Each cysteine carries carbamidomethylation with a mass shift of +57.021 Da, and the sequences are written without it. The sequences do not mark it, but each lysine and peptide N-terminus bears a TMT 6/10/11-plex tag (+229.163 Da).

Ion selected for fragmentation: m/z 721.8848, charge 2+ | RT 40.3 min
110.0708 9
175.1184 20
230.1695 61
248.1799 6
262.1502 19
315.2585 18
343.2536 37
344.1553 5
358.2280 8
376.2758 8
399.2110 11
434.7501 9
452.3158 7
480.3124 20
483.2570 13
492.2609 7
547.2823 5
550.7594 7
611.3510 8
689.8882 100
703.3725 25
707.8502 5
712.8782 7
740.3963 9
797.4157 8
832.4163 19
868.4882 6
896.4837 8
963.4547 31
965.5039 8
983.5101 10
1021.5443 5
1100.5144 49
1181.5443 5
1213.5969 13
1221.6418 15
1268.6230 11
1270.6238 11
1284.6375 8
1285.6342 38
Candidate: LHMEGVSVGER
Confidence: 0.99
Chemical formula: C58[13C]4H104N17[15N]O19S | Precursor mass error: +0.0 ppm
Matched peaks:
imm(H) 110.0708
y1 175.1184
intact tag 230.1695
a1 315.2585
b1 343.2536
y3-NH3 344.1553
b5++ 399.2110
a2 452.3158
b2 480.3124
b7-H2O++ 483.2570
b7++ 492.2609
y5 547.2823
y10++ 550.7594
b3 611.3510
y7 703.3725
p-H2O++ 712.8782
b4 740.3963
b5 797.4157
y8 832.4163
a6 868.4882
b6 896.4837
y9 963.4547
b7-H2O 965.5039
b7 983.5101
y10 1100.5144

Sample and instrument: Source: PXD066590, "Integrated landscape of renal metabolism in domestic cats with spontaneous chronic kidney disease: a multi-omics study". Sample origin: Felis catus. Protein cleavage by trypsin. The mass spectrometer was Orbitrap Fusion Lumos.